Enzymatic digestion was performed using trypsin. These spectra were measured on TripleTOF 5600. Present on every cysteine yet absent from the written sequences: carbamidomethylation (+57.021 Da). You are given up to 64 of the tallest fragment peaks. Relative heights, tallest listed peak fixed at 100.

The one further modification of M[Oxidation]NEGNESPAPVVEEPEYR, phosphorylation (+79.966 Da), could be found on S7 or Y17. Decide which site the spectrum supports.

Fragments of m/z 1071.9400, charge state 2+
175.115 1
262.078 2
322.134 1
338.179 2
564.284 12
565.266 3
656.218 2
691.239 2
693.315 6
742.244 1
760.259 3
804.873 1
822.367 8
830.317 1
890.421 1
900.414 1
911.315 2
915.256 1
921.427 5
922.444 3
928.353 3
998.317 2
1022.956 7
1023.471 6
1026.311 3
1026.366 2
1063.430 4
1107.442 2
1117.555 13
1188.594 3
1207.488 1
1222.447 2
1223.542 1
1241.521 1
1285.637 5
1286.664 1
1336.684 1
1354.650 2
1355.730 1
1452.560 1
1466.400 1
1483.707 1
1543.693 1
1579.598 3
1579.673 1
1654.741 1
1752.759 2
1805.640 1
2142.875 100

When tested against y4 at 564.284, y6 at 822.367 and y9 at 1117.555, the placement at S7 holds and the placement at Y17 does not. The site is S7, and the peptide is written M[Oxidation]NEGNES[Phospho]PAPVVEEPEYR.

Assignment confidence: 99%
Ion assignments: 338.179 [y2], 564.284 [y4], 691.239 [b6], 693.315 [y5], 760.259 [b7-H3PO4], 822.367 [y6], 921.427 [y7], 928.353 [b9-H3PO4], 1022.956 [parent-H3PO4++], 1026.311 [b9], 1063.430 [parent-NH3++], 1117.555 [y9], 1188.594 [y10], 1222.447 [b11], 1223.542 [b12-H3PO4], 1285.637 [y11], 1354.650 [y12-H3PO4], 1483.707 [y13-H3PO4], 1579.598 [b14], 1654.741 [y15-H3PO4], 1752.759 [y15], 2142.875 [parent]